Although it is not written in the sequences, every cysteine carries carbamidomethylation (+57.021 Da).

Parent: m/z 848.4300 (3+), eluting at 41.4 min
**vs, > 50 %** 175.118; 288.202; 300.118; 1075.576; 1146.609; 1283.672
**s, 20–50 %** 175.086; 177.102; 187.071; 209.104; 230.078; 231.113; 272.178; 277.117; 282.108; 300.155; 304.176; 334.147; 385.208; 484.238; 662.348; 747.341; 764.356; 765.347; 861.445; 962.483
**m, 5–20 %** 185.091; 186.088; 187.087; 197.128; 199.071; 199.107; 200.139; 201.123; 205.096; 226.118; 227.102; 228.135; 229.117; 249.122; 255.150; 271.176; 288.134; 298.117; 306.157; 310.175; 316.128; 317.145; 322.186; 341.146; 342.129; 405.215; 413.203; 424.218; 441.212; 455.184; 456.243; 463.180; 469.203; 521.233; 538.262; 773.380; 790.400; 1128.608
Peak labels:
| m/z | ion |
|---|---|
| 175.118 | y1 |
| 271.176 | y2-NH3 |
| 288.202 | y2 |
| 300.155 | b3 |
| 322.186 | internal IHA |
| 662.348 | y6 |
| 773.380 | y7-NH3 |
| 790.400 | y7 |
| 861.445 | y8 |
| 962.483 | y9 |
| 1075.576 | y10 |
| 1128.608 | y11-H2O |
| 1146.609 | y11 |
| 1283.672 | y12 |
Sequences that fit:
1. LGEFWLGNDNIHALTAQGTSELR isolated at M+1, probability 90%
PTMs: none; Chemical formula: C112H172N32O36; Explained intensity: 33%; Cleavages seen: 10 of 22

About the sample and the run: Organism: Homo sapiens. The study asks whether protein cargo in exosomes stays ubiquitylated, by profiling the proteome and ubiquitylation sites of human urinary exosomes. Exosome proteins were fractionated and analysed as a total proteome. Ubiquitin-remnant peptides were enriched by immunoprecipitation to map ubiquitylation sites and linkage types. Sample details: material: urinary exosomes. The peptides come from proteins digested with trypsin. MS2 fragmentation method: HCD.